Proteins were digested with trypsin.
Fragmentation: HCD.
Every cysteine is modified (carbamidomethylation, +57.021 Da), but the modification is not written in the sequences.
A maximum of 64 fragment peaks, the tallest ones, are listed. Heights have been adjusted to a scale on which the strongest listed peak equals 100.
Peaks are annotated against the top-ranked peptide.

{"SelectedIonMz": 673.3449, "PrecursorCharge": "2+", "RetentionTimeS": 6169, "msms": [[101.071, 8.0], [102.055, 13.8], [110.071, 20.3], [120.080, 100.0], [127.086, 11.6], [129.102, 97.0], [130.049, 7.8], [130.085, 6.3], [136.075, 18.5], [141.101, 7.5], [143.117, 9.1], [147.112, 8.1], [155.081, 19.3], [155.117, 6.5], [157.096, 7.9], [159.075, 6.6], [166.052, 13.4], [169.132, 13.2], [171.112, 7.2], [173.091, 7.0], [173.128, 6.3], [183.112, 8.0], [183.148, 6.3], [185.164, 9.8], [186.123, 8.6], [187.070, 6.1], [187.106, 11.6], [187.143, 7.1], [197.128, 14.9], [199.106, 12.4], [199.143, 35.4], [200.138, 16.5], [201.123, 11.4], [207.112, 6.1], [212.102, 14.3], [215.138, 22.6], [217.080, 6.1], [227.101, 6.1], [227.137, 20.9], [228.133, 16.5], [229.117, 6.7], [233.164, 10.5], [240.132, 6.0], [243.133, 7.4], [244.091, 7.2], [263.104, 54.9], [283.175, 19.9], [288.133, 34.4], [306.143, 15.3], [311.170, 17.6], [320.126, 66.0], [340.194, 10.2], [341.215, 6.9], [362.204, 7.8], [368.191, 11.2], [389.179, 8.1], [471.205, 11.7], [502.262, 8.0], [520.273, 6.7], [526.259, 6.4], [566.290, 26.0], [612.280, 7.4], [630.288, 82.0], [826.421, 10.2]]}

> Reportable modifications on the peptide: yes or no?
Affirmative: oxidation on M14.

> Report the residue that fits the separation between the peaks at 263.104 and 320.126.
The residue matching the gap of 57.022 is glycine (G), residue mass 57.021.

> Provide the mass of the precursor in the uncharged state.
By the relation M = (m/z − 1.00728) × 2, M is 1344.675 Da.

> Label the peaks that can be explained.
ion	m/z
y1 +M(ox)	166.05
y2 +P	263.10
y3 +G	320.13
y7	630.29
b2 +AS	159.08
b3 +F	306.14
b5 +IT	520.27
y1-CH4SO	102.06
y2-CH4SO	199.11
y7-CH4SO	566.29
b3-H2O	288.13
b5-H2O	502.26
internal PGG	212.10
internal VPGG	311.17
internal FIT	362.20
internal PGGVG	368.19
Imm-F	120.08

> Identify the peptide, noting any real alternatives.
ASFITPVPGGVGPM(ox) [very high, 99%]

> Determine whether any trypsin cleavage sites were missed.
None present.

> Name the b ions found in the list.
b2, b3 and b5.